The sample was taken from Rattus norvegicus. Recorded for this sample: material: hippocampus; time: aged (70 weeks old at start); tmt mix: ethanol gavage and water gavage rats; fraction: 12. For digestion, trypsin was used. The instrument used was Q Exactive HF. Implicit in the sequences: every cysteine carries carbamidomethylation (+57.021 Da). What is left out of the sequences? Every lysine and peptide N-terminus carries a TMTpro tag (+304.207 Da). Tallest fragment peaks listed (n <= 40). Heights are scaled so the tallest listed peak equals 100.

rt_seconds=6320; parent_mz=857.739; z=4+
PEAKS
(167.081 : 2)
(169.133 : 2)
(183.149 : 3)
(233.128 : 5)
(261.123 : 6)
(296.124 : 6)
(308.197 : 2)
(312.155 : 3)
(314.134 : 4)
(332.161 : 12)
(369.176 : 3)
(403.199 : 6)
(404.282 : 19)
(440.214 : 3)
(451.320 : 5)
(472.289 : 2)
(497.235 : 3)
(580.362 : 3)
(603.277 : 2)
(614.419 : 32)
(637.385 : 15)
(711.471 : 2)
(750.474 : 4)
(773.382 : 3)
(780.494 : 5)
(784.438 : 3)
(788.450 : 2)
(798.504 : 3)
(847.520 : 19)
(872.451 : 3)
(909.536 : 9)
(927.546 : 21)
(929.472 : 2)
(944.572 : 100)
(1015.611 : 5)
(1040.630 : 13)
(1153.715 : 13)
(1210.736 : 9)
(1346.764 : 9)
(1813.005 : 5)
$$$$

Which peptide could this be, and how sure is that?
  VPLPSEILGPVDQYLGVPYAAPPIGEK (99%)

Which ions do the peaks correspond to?
451.320	y1
580.362	y2
637.385	y3
750.474	y4
847.520	y5
944.572	y6
1015.611	y7
1346.764	y10
404.282	b1
614.419	b3
711.471	b4
798.504	b5
927.546	b6
1040.630	b7
1153.715	b8
1210.736	b9
1813.005	b14
780.494	b5-H2O
909.536	b6-H2O
233.128	internal PY-CO
261.123	internal PY
296.124	internal PSE-H2O
308.197	internal PLP
312.155	internal PVD
314.134	internal PSE
332.161	internal PYA
369.176	internal GPVD
403.199	internal PYAA
440.214	internal PVDQ
603.277	internal PVDQY

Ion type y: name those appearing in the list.
y1, y2, y3, y4, y5, y6, y7 and y10.

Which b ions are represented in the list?
b1, b3, b4, b5, b6, b7, b8, b9 and b14.

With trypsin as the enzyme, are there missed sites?
There are none.

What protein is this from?
Neuroligin-3 (Nlgn3, Q62889), residues 56 to 82.